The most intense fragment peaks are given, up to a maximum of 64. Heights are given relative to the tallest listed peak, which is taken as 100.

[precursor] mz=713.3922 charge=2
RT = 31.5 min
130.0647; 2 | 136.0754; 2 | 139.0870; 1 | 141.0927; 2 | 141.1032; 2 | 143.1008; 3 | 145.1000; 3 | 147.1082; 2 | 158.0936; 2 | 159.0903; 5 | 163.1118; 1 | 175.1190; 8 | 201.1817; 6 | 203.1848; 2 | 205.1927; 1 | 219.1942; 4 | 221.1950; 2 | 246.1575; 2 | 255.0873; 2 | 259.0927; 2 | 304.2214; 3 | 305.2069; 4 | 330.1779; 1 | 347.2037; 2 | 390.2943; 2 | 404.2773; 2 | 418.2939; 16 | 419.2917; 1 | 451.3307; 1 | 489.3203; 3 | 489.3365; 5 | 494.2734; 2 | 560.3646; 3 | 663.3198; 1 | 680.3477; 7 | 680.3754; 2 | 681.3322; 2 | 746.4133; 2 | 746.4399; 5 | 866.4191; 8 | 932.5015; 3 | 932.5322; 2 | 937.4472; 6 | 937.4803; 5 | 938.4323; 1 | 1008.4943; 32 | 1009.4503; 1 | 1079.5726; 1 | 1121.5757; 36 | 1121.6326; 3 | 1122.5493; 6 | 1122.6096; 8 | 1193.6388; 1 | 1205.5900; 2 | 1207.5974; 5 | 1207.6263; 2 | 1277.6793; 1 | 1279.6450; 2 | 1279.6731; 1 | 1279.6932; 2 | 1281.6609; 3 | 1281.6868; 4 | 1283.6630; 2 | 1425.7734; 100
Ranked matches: {"[iTRAQ8plex]-LAAGEWFTAR": "99%"}
Mods: an iTRAQ 8-plex tag on the N-terminus
Precursor error: -1.4 ppm
Backbone bonds with an ion: 8 of 9
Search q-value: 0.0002
Fragment assignments: 158.0936 -> y1-NH3, 159.0903 -> immonium W, 175.1190 -> y1, 246.1575 -> y2, 330.1779 -> y3-NH3, 347.2037 -> y3, 390.2943 -> a1, 418.2939 -> b1, 489.3365 -> b2, 494.2734 -> y4, 560.3646 -> b3, 663.3198 -> y5-NH3, 680.3477 -> y5, 746.4399 -> b5, 866.4191 -> y7, 932.5015 -> b6, 937.4472 -> y8, 1008.4943 -> y9, 1079.5726 -> b7, 1425.7734 -> precursor

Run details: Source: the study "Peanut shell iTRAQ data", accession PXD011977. Material from Arachis hypogaea was analysed. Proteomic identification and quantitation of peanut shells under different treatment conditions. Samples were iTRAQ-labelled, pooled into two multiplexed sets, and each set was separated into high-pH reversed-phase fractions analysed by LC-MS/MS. Digest: trypsin. Source instrument: TripleTOF 5600.